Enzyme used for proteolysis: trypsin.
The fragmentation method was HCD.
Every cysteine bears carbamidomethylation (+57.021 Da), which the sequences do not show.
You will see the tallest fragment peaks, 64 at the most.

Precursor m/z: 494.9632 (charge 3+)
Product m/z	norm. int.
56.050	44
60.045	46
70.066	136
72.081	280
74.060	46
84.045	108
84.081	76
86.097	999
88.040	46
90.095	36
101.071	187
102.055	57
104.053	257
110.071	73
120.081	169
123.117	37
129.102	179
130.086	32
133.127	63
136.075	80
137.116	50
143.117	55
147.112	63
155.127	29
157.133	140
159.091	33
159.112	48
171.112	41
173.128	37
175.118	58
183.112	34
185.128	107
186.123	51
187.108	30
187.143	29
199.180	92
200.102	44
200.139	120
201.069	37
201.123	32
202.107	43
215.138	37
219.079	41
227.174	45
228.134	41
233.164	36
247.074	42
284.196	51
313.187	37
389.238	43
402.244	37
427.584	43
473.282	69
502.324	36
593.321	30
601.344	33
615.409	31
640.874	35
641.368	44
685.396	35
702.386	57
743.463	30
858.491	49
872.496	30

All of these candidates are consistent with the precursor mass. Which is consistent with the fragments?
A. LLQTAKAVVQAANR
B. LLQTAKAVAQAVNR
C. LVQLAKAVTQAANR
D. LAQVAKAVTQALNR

D

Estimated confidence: 99%
Explained peaks: 175.118 -> y1; 402.244 -> y3; 473.282 -> y4; 601.344 -> y5; 702.386 -> y6; 872.496 -> y8; 685.396 -> y13^2+; 185.128 -> b2; 313.187 -> b3; 640.874 -> y12-H2O^2+; 641.368 -> y12-NH3^2+; 157.133 -> a2; 72.081 -> immonium V; 74.060 -> immonium T; 84.045 -> immonium Q-NH3; 84.081 -> immonium K-NH3; 86.097 -> immonium L/I; 101.071 -> immonium Q